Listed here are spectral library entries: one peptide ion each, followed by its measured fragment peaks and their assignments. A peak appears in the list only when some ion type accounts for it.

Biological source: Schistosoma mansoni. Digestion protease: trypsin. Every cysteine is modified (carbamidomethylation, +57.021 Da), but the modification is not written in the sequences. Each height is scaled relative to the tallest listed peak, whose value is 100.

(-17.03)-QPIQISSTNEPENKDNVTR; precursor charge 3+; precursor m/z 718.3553
BEGIN PEAKS
1) 175.119 8 y1
2) 209.092 8 b2
3) 216.098 6 int(TN)
4) 242.150 23 int(IQ)
5) 276.166 12 y2
6) 294.181 8 a3
7) 339.203 15 int(PIQ)
8) 422.240 4 a4
9) 450.234 19 b4
10) 489.278 15 y4
11) 563.319 3 b5
12) 604.305 13 y5
13) 732.401 4 y6
14) 846.445 11 y7
15) 934.460 3 b9-H2O
16) 975.479 5 y8
17) 1055.514 8 y9-NH3
18) 1072.538 100 y9
19) 1183.567 6 y10-H2O
20) 1201.583 9 y10
21) 1315.624 8 y11
22) 1503.701 5 y13
23) 1573.708 3 y14-NH3
24) 1590.738 27 y14
25) 1703.822 5 y15
END PEAKS
Probability: 99%

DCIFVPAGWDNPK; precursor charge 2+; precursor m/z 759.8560
BEGIN PEAKS
1) 120.081 8 F immonium
2) 129.102 8 y1-H2O
3) 141.102 3 int(PA-CO)
4) 147.113 3 y1
5) 159.092 8 W immonium
6) 169.097 5 int(PA)
7) 226.118 3 int(PAG)
8) 226.155 2 y2-H2O
9) 233.165 2 int(IF-CO)
10) 244.165 6 y2
11) 246.127 2 int(CI-CO)
12) 248.070 5 a2
13) 261.160 5 int(IF)
14) 274.122 2 int(CI)
15) 276.065 39 b2
16) 341.183 2 y3-NH3
17) 358.208 6 y3
18) 389.149 36 b3
19) 412.198 3 int(PAGW)
20) 473.237 4 y4
21) 508.225 2 a4
22) 527.224 8 int(PAGWD)
23) 536.216 7 b4
24) 641.269 8 int(PAGWDN)
25) 659.314 2 y5
26) 716.336 10 y6
27) 787.374 3 y7
28) 866.416 3 y8-H2O
29) 867.403 6 y8-NH3
30) 884.426 100 y8
31) 983.494 18 y9
32) 1130.561 13 y10
33) 1243.643 3 y11
END PEAKS
Probability: 99%